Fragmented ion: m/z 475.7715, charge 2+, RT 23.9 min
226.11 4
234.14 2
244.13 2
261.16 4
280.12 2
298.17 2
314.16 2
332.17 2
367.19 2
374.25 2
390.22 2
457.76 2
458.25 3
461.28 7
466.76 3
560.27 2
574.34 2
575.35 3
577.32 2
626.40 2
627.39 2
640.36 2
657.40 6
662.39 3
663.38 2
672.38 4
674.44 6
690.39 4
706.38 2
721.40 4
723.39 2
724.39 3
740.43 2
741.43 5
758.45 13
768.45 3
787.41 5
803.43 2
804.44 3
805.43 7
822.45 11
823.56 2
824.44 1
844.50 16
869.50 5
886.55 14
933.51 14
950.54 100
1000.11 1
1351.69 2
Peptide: KTM[Oxidation]LSLNK
Probability: 0.99
Mass error: +1.9 ppm
Bond coverage: 6 of 7
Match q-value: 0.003
Ions assigned: {"261.16": "y2", "374.25": "y3", "461.28": "y4", "721.40": "y6", "822.45": "y7", "690.39": "b6", "804.44": "b7", "657.40": "y6-CH4SO", "758.45": "y7-CH4SO", "805.43": "y7-NH3", "626.40": "b6-CH4SO", "672.38": "b6-H2O", "787.41": "b7-NH3", "950.54": "parent"}

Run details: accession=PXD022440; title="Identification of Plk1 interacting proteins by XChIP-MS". Organism(s): Xenopus laevis. Sample conditions: material: chromatin immunoprecipitate from sperm nuclei replicated in egg extract; extract: formaldehyde cross-linked chromatin immunoprecipitation, in-gel tryptic digest. The digesting enzyme was trypsin. Tandem mass spectra were obtained on TripleTOF 4600.